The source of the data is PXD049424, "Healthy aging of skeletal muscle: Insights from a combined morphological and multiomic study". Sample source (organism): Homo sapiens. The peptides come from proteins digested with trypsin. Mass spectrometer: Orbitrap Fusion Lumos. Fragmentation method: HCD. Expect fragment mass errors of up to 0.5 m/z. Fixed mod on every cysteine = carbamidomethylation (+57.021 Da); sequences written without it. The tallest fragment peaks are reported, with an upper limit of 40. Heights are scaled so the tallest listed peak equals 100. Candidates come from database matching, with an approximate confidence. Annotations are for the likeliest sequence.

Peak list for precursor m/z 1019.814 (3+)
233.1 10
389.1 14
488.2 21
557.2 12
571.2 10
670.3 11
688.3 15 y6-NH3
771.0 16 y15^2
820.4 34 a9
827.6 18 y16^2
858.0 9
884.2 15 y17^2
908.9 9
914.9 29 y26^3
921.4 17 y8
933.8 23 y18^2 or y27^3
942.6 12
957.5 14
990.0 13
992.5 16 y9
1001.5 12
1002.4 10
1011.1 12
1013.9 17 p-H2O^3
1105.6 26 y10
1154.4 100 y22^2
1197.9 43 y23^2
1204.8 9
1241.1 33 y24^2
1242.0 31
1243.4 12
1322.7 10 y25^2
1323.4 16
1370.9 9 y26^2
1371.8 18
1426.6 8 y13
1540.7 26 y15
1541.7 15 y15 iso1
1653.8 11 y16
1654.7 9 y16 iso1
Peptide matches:
#1 AGMGPYSSPSEQVLLGGPSHLASEEESQGR, 90%
Mods: none | Calculated mass: 3056.4145 Da | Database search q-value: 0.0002 | Protein: Obscurin (OBSCN, Q5VST9) | Residues: 7632-7661 | Precursor neutral mass: 3056.420 Da